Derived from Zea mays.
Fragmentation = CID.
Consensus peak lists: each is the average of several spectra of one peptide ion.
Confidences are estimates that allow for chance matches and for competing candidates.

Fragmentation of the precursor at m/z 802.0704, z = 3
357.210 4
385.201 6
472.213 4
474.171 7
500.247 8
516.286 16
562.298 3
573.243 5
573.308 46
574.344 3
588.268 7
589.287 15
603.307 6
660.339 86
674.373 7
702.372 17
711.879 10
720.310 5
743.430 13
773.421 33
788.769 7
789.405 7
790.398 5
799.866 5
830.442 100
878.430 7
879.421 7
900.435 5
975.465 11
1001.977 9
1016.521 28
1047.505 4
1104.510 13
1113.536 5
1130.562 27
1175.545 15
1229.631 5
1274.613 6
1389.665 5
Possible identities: {"VEGVGFISGEEAVNWGLSGPMLR": 0.99}
Monoisotopic mass: 2403.1893 Da
From protein: NAD(P)H-quinone oxidoreductase subunit H, chloroplastic (ndhH, P25709)
Protein's organism: Zea mays
Fragment matches: a4 = 357.210, b4 = 385.201, y9-17^2 = 500.247, y4 = 516.286, y5 = 573.308, b6 = 589.287, y6 = 660.339, a7 = 674.373, b7 = 702.372, y7 = 773.421, b8 = 789.405, b8+i = 790.398, y15-17^2 = 799.866, y8 = 830.442, b10 = 975.465, y19-17^2 = 1001.977, y9 = 1016.521, b11 = 1104.510, y10-17 = 1113.536, y10 = 1130.562, b12 = 1175.545, y11 = 1229.631, b13 = 1274.613